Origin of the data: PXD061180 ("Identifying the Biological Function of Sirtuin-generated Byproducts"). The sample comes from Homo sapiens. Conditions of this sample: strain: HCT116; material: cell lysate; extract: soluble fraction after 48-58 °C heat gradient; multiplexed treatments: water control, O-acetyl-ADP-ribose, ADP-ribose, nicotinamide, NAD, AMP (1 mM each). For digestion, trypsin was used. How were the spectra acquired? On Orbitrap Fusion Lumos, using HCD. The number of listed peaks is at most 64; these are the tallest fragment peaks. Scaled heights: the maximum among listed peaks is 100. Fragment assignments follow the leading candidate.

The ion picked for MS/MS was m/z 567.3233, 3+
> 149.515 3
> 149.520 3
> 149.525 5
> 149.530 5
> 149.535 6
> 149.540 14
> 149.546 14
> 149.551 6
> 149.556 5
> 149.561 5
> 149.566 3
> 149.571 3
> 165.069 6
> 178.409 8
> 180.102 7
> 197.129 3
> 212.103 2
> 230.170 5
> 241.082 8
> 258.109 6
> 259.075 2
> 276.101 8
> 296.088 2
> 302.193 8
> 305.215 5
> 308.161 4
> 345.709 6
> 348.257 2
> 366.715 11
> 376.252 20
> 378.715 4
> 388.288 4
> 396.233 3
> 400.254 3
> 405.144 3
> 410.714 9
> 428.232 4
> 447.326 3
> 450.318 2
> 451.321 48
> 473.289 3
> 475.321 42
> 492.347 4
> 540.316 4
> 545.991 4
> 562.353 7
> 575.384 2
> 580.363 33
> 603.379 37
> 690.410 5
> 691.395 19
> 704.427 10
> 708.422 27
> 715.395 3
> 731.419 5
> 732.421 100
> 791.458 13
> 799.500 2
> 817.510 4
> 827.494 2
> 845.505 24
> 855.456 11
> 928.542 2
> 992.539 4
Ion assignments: 451.321 = y1; 580.363 = y2; 708.422 = y3; 855.456 = y4; 428.232 = y4²⁺; 376.252 = b1; 475.321 = b2; 603.379 = b3; 732.421 = b4; 845.505 = b5; 992.539 = b6; 562.353 = y2-H2O; 690.410 = y3-H2O; 691.395 = y3-NH3; 345.709 = y3-H2O²⁺; 791.458 = y4-CH4SO; 396.233 = y4-CH4SO²⁺; 715.395 = b4-NH3; 827.494 = b5-H2O; 928.542 = b6-CH4SO; 348.257 = a1; 447.326 = a2; 575.384 = a3; 704.427 = a4; 817.510 = a5; 545.991 = parent-CH4SO³⁺; 258.109 = internal QE; 276.101 = internal M(+15.99)Q; 405.144 = internal M(+15.99)QE; 305.215 = tag ion
Top candidate: (+304.21)-AVQEIM(+15.99)QEK(+304.21), 99%
Formula: C61[13C]14H128N14[15N]4O23S
Calculated mass: 1698.9472 Da
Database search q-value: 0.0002
Protein: Trifunctional purine biosynthetic protein adenosine-3 (GART, P22102)
Location: 170-178
Protein's organism: Homo sapiens
Measured neutral mass: 1698.948 Da
Order not fixed by the main ion series: none